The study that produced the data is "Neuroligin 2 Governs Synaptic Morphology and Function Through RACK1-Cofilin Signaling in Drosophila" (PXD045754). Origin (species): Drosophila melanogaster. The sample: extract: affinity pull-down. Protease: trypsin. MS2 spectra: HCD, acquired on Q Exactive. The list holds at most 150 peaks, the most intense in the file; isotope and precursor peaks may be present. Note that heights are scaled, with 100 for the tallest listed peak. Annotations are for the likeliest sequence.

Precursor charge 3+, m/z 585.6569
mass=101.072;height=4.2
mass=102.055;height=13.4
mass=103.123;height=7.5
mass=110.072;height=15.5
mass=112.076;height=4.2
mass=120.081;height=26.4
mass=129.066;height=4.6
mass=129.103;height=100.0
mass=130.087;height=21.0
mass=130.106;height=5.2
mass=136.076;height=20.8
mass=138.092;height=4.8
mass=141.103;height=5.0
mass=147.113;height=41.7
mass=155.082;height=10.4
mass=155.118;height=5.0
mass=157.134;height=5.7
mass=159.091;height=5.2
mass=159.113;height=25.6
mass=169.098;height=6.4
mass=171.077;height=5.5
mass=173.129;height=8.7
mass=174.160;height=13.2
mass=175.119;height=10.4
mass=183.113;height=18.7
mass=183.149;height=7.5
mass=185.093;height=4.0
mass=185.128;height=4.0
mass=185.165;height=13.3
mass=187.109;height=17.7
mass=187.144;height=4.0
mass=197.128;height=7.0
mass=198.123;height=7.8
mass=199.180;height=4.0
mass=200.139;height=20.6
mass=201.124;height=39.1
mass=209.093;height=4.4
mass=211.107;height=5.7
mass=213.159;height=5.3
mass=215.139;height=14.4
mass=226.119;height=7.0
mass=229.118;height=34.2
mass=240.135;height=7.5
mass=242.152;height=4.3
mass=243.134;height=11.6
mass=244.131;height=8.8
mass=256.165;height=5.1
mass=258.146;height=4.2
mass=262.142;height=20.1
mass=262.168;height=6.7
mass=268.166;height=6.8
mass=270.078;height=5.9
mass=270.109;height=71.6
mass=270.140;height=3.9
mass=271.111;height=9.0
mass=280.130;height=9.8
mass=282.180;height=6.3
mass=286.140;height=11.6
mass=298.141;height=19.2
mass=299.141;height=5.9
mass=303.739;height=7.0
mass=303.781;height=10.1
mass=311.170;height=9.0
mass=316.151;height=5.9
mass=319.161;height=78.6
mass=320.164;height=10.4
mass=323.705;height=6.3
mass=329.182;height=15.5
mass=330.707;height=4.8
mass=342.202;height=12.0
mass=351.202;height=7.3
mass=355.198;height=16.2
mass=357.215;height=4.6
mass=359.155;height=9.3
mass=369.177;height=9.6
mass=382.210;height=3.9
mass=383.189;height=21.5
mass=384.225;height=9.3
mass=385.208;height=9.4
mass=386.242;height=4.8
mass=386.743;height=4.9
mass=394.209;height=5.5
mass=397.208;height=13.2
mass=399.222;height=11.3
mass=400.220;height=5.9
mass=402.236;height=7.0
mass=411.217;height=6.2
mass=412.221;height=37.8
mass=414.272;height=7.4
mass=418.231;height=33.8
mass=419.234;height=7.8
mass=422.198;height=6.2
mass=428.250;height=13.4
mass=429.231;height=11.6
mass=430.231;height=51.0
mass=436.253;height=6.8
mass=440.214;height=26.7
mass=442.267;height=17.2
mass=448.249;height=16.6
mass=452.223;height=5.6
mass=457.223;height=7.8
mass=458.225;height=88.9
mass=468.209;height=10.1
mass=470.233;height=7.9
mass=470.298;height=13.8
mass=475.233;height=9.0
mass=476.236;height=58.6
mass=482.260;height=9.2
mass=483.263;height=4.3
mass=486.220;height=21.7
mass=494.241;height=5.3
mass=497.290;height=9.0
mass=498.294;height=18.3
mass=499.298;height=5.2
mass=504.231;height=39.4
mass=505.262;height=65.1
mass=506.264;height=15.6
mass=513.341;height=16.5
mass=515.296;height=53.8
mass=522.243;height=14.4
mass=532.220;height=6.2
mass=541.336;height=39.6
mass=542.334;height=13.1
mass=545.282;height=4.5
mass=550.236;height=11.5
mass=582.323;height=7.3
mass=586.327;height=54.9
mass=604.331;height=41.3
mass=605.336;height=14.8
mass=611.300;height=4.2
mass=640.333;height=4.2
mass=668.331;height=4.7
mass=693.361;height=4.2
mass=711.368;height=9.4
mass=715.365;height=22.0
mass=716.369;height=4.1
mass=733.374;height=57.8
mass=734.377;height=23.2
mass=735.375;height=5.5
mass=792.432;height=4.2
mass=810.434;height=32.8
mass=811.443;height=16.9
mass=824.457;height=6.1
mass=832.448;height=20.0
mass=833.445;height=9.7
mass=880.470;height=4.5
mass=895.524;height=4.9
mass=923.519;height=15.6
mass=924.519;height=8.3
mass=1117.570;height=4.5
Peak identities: y1 +K (147.113), y2 +D (262.142), y3 +G (319.161), y4 +V (418.231), y5 +S (505.262), y6 +V (604.331), y7 +E (733.374), y8 +V (832.448), y11 +GDL (1117.570), b2 +AK (200.139), b3 +E (329.182), b4 +I (442.267), b5 +V (541.336), b8 +PGD (810.434), b9 +L (923.519), y1-H2O (129.103), y1-NH3 (130.087), y2-H2O (244.131), y4-H2O (400.220), y7-H2O (715.365), b2-NH3 (183.113), b3-H2O (311.170), b5-H2O^2 (262.168), b8-H2O (792.432), b8-NH3^2 (397.208), a4 (414.272), a5 (513.341), a9 (895.524), int. PGD (270.109), int. GDL (286.140), int. EVS-H2O (298.141), int. EVS (316.151), int. EIV (342.202), int. SVGD (359.155), int. VPGD (369.177), int. GDLV (385.208), int. KEIV (470.298), int. PGDLV (482.260), int. PGDLVE (611.300), imm E (102.055), y1-H2O 13C (130.106), int. PGD 13C (271.111), int. EVS-H2O 13C (299.141), y3 13C (320.164), y4 13C (419.234), int. PGDLV 13C (483.263), y5 13C (506.264), y6 13C (605.336), y7-H2O 13C (716.369), y7 13C (734.377), y7 13C2 (735.375), b8 13C (811.443), y8 13C (833.445), b9 13C (924.519)
Possible peptides:
#1 AKEIVPGDLVEVSVGDK, 0.99
Formula: C77H131N19O27; Theoretical neutral mass: 1753.9462 Da; Error: +1.5 ppm; Explained intensity: 47%; Bonds covered: 14 of 16; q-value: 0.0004; Source protein: Calcium-transporting ATPase sarcoplasmic/endoplasmic reticulum type (SERCA, P22700); Residues whose order the peaks leave open: A1-K2, G7-D8